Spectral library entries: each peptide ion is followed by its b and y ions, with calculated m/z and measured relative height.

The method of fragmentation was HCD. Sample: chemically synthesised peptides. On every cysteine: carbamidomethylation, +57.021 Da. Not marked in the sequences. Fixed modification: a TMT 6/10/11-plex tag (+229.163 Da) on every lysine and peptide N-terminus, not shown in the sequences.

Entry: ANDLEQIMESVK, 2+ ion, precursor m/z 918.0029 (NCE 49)
	301.207 (22.0) "b1"
	376.276 (22.0) "y1"
	415.250 (16.0) "b2"
	475.344 (5.0) "y2"
	530.277 (100.0) "b3"
	562.376 (6.0) "y3"
	643.361 (19.0) "b4"
	691.419 (3.0) "y4"
	772.404 (31.0) "b5"
	822.459 (3.0) "y5"
	900.462 (21.0) "b6"
	1013.547 (4.0) "b7"

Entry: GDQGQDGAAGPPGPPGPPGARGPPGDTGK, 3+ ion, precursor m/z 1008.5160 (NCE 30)
	287.192 (3.0) "b1"
	376.276 (3.0) "y1"
	402.219 (36.0) "b2"
	433.297 (3.0) "y2"
	450.753 (2.0) "y7²⁺"
	530.277 (7.0) "b3"
	534.345 (49.0) "y3"
	557.314 (4.0) "y9²⁺"
	587.299 (3.0) "b4"
	592.833 (1.0) "y10²⁺"
	621.344 (1.0) "y11²⁺"
	649.372 (2.0) "y4"
	669.870 (2.0) "y12²⁺"
	715.357 (9.0) "b5"
	718.396 (11.0) "y13²⁺"
	746.907 (4.0) "y14²⁺"
	795.433 (7.0) "y15²⁺"
	803.446 (2.0) "y6"
	830.384 (82.0) "b6"
	843.960 (26.0) "y16²⁺"
	872.471 (7.0) "y17²⁺"
	887.406 (6.0) "b7"
	900.499 (7.0) "y7"
	920.997 (13.0) "y18²⁺"
	957.520 (10.0) "y8"
	958.443 (14.0) "b8"
	969.523 (42.0) "y19²⁺"
	998.034 (37.0) "y20²⁺"
	1029.480 (27.0) "b9"
	1033.553 (17.0) "y21²⁺"
	1062.525 (7.0) "b22²⁺"
	1069.071 (3.0) "y22²⁺"
	1086.501 (39.0) "b10"
	1097.582 (100.0) "y23²⁺"
	1111.051 (2.0) "b23²⁺"
	1113.621 (1.0) "y9"
	1155.095 (9.0) "y24²⁺"
	1183.554 (5.0) "b11"
	1188.088 (2.0) "b25²⁺"
	1219.125 (2.0) "y25²⁺"
	1245.602 (46.0) "b26²⁺"
	1247.635 (8.0) "y26²⁺"
	1296.125 (2.0) "b27²⁺"
	1311.665 (20.0) "y27²⁺"
	1324.636 (3.0) "b28²⁺"
	1337.628 (13.0) "b13"
	1369.178 (2.0) "y28²⁺"
	1434.681 (40.0) "b14"
	1492.807 (1.0) "y14"
	1588.755 (3.0) "b16"
	1686.912 (2.0) "y16"
	1743.934 (1.0) "y17"
	1840.987 (2.0) "y18"

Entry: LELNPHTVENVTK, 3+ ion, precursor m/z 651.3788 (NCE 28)
	343.254 (3.0) "b1"
	376.276 (30.0) "y1"
	410.242 (1.0) "y5²⁺"
	467.271 (54.0) "b6²⁺"
	472.297 (8.0) "b2"
	477.323 (93.0) "y2"
	510.300 (4.0) "y7²⁺"
	517.795 (100.0) "b7²⁺"
	567.329 (26.0) "b8²⁺"
	576.392 (37.0) "y3"
	578.830 (3.0) "y8²⁺"
	585.381 (7.0) "b3"
	627.356 (24.0) "y9²⁺"
	631.851 (79.0) "b9²⁺"
	688.872 (54.0) "b10²⁺"
	690.435 (55.0) "y4"
	699.424 (62.0) "b4"
	738.406 (52.0) "b11²⁺"
	740.920 (3.0) "y11²⁺"
	788.930 (4.0) "b12²⁺"
	796.477 (3.0) "b5"
	819.477 (51.0) "y5"
	918.546 (36.0) "y6"
	933.536 (7.0) "b6"
	1019.593 (30.0) "y7"
	1156.652 (3.0) "y8"

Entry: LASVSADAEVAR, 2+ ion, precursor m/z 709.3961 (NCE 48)
	175.119 (100.0) "y1"
	246.156 (17.0) "y2"
	343.254 (54.0) "b1"
	345.224 (32.0) "y3"
	414.291 (41.0) "b2"
	474.267 (6.0) "y4"
	501.323 (54.0) "b3"
	545.304 (77.0) "y5"
	600.392 (23.0) "b4"
	660.331 (6.0) "y6"
	687.424 (20.0) "b5"
	758.461 (5.0) "b6"
	818.400 (7.0) "y8"
	873.488 (45.0) "b7"
	917.469 (5.0) "y9"
	944.525 (8.0) "b8"
	1004.501 (6.0) "y10"
	1073.568 (4.0) "b9"
	1075.538 (4.0) "y11"

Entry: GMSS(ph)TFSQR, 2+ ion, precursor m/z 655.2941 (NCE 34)
	175.119 (100.0) "y1"
	287.192 (22.0) "b1"
	303.178 (14.0) "y2"
	390.210 (24.0) "y3"
	418.232 (35.0) "b2"
	505.264 (12.0) "b3"
	537.278 (17.0) "y4"
	638.326 (55.0) "y5"

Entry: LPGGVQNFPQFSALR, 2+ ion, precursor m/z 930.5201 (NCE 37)
	175.119 (15.0) "y1"
	288.203 (2.0) "y2"
	343.254 (86.0) "b1"
	359.240 (3.0) "y3"
	440.307 (2.0) "b2"
	446.272 (5.0) "y4"
	497.328 (3.0) "b3"
	554.350 (7.0) "b4"
	593.341 (5.0) "y5"
	653.418 (7.0) "b5"
	721.399 (2.0) "y6"
	759.397 (12.0) "y14²⁺"
	781.477 (5.0) "b6"
	818.452 (38.0) "y7"
	895.520 (11.0) "b7"
	965.520 (12.0) "y8"
	1042.588 (13.0) "b8"
	1079.563 (13.0) "y9"
	1207.622 (12.0) "y10"
	1267.700 (1.0) "b10"
	1306.690 (3.0) "y11"
	1363.712 (4.0) "y12"
	1420.733 (8.0) "y13"
	1517.786 (100.0) "y14"

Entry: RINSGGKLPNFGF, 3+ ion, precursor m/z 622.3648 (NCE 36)
	166.086 (54.9) "y1"
	193.639 (13.7) "b1²⁺"
	223.108 (47.1) "y2"
	307.203 (13.7) "b3²⁺"
	350.719 (9.8) "b4²⁺"
	370.176 (17.7) "y3"
	379.230 (5.9) "b5²⁺"
	386.271 (9.8) "b1"
	484.219 (3.9) "y4"
	581.272 (53.0) "y5"
	586.369 (78.4) "b7²⁺"
	613.398 (7.8) "b3"
	642.911 (100.0) "b8²⁺"
	691.438 (5.9) "b9²⁺"
	694.356 (5.9) "y6"
	748.459 (88.3) "b10²⁺"
	757.452 (3.9) "b5"
	814.473 (3.9) "b6"
	821.993 (7.8) "b11²⁺"
	850.504 (11.8) "b12²⁺"
	1108.635 (2.0) "y8"
	1165.657 (3.9) "y9"
	1252.689 (2.0) "y10"

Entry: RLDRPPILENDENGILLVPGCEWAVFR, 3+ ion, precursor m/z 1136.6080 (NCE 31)
	175.119 (16.0) "y1"
	386.271 (5.0) "b1"
	539.340 (5.0) "b7²⁺"
	561.263 (5.0) "y9²⁺"
	614.382 (53.0) "b3"
	660.404 (19.0) "b9²⁺"
	678.372 (13.0) "y5"
	717.425 (9.0) "b10²⁺"
	770.483 (22.0) "b4"
	774.938 (100.0) "b11²⁺"
	839.460 (10.0) "b12²⁺"
	896.481 (6.0) "b13²⁺"
	924.992 (12.0) "b14²⁺"
	981.534 (15.0) "b15²⁺"
	1038.076 (19.0) "b16²⁺"
	1094.618 (29.0) "b17²⁺"
	1121.520 (75.0) "y9"
	1144.152 (62.0) "b18²⁺"
	1220.588 (17.0) "y10"
	1319.670 (14.0) "y23²⁺"
	1333.672 (11.0) "y11"
	1365.726 (11.0) "b22²⁺"
	1397.721 (39.0) "y24²⁺"
	1446.756 (12.0) "y12"
	1617.353 (6.0) "b26²⁺"
	1859.947 (13.0) "y16"

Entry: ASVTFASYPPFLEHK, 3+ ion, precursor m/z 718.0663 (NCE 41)
	257.171 (26.0) "y2²⁺"
	301.207 (22.0) "b1"
	321.692 (5.0) "y3²⁺"
	376.276 (100.0) "y1"
	378.234 (8.0) "y4²⁺"
	388.239 (39.0) "b2"
	451.768 (11.0) "y5²⁺"
	487.308 (47.0) "b3"
	500.295 (26.0) "y6²⁺"
	513.335 (87.0) "y2"
	548.821 (32.0) "y7²⁺"
	588.355 (96.0) "b4"
	642.377 (37.0) "y3"
	735.424 (59.0) "b5"
	755.461 (25.0) "y4"
	806.461 (49.0) "b6"
	893.493 (39.0) "b7"
	902.530 (12.0) "y5"
	999.582 (27.0) "y6"
	1056.556 (3.0) "b8"
	1096.635 (11.0) "y7"

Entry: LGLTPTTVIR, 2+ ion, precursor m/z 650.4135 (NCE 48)
	175.119 (100.0) "y1"
	288.203 (15.0) "y2"
	343.254 (34.0) "b1"
	387.271 (9.0) "y3"
	400.276 (56.0) "b2"
	488.319 (8.0) "y4"
	513.360 (66.0) "b3"
	614.407 (92.0) "b4"
	686.420 (23.0) "y6"
	787.467 (5.0) "y7"
	812.508 (10.0) "b6"
	913.556 (15.0) "b7"
	957.573 (17.0) "y9"

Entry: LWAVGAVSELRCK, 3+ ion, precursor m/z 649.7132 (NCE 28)
	343.254 (57.1) "b1"
	376.276 (14.3) "y1"
	403.249 (100.0) "y4²⁺"
	529.334 (28.6) "b2"
	536.306 (28.6) "y2"
	600.371 (28.6) "b3"
	624.850 (28.6) "y9²⁺"
	674.384 (28.6) "y10²⁺"
	699.439 (28.6) "b4"
	709.903 (42.8) "y11²⁺"
	756.461 (14.3) "b5"
	802.943 (100.0) "y12²⁺"
	827.498 (28.6) "b6"
	926.566 (14.3) "b7"
	1142.641 (28.6) "b9"

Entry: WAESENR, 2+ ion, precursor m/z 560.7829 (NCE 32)
	175.119 (42.0) "y1"
	289.162 (100.0) "y2"
	416.250 (17.0) "b1"
	487.287 (16.0) "b2"
	505.237 (27.0) "y4"
	616.329 (51.0) "b3"
	703.361 (19.0) "b4"
	705.316 (19.0) "y6"
	832.404 (64.0) "b5"
	946.447 (25.0) "b6"